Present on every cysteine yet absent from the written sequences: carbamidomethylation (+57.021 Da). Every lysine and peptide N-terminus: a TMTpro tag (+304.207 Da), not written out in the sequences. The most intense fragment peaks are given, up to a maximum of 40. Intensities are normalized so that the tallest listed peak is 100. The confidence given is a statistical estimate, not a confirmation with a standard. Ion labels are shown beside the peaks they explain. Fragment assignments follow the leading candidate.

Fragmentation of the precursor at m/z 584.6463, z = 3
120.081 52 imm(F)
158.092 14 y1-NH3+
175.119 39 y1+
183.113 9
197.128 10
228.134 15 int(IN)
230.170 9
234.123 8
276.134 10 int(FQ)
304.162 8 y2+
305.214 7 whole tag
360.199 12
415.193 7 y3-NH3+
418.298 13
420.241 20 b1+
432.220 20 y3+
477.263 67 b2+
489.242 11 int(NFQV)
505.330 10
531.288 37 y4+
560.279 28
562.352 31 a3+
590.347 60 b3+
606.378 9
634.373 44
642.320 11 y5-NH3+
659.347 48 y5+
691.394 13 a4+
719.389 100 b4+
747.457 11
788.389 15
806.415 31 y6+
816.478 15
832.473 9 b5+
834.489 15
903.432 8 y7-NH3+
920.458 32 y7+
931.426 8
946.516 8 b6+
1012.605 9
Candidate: DGIEINFQVQER (confidence 0.99)
Formula: C70[13C]7H123N19[15N]2O25 | Error: -0.2 ppm | Intensity explained: 74% | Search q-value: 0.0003 | From protein: Titin (TTN, Q8WZ42) | Protein positions: 3182-3193 | Organism: Homo sapiens | Observed mass: 1750.917 Da

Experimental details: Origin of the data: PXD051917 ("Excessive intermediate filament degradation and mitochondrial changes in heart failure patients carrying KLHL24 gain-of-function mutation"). Organism: Homo sapiens. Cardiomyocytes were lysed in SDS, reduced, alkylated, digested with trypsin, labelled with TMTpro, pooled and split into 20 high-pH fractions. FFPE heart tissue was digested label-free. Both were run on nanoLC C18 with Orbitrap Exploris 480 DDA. The protease used was trypsin. For these measurements the instrument was Orbitrap Exploris 480 and fragmentation was done by HCD.